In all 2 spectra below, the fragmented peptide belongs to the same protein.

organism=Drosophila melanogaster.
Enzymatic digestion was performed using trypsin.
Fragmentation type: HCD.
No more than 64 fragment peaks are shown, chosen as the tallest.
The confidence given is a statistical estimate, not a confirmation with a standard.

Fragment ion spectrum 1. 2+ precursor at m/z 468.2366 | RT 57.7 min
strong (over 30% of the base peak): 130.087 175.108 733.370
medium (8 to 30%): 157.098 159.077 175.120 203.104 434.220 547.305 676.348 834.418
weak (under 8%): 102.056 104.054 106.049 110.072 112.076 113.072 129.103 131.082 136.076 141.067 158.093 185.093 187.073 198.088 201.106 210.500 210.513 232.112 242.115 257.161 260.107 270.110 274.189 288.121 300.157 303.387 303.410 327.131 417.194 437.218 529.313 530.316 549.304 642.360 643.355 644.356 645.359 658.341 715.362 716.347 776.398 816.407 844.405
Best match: TTGELC(+57.02)VR
Probability: 99%
Matched peaks: 102.06 = imm. E, 131.08 = int TG-CO, 141.07 = int TG-H2O, 158.09 = y1-NH3, 159.08 = int TG, 175.11 = a2, 175.12 = y1, 185.09 = b2-H2O, 187.07 = int GE, 203.10 = b2, 232.11 = int C(+57.02)V-CO, 242.12 = b3-H2O, 257.16 = y2-NH3, 260.11 = int C(+57.02)V, 270.11 = int TGE-H2O, 274.19 = y2, 288.12 = int TGE, 300.16 = int GEL, 417.19 = y3-NH3, 434.22 = y3, 547.31 = y4, 658.34 = y5-H2O, 676.35 = y5, 715.36 = y6-H2O, 716.35 = y6-NH3, 733.37 = y6, 816.41 = y7-H2O, 834.42 = y7

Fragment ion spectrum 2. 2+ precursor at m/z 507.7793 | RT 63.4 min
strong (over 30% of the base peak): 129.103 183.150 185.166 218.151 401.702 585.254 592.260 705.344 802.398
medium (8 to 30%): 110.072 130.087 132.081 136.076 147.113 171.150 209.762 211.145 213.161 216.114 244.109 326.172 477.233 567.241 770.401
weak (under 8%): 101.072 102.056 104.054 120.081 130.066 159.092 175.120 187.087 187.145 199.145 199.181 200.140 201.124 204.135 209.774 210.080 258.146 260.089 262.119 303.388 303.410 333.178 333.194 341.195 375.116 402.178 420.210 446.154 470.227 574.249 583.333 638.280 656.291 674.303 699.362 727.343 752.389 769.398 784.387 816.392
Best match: IVPLDGSDAK
Probability: 99%
Matched peaks: 129.10 = y1-H2O, 130.09 = y1-NH3, 147.11 = y1, 183.15 = int PL-CO, 185.17 = a2, 200.14 = y2-H2O, 201.12 = y2-NH3, 211.15 = int PL, 213.16 = b2, 218.15 = y2, 260.09 = int DGS, 326.17 = int PLD, 333.18 = y3, 375.12 = int DGSD, 401.70 = y8^2, 420.21 = y4, 470.23 = int PLDGS, 477.23 = y5, 574.25 = y6-H2O, 585.25 = int PLDGSD, 592.26 = y6, 705.34 = y7, 784.39 = y8-H2O, 802.40 = y8

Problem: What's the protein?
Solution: Luciferin 4-monooxygenase (pdgy, Q9VXZ8).

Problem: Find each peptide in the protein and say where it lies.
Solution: IVPLDGSDAK (427-436), TTGELCVR (442-449).

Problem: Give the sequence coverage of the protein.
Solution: 18 of 597 residues; coverage 3%.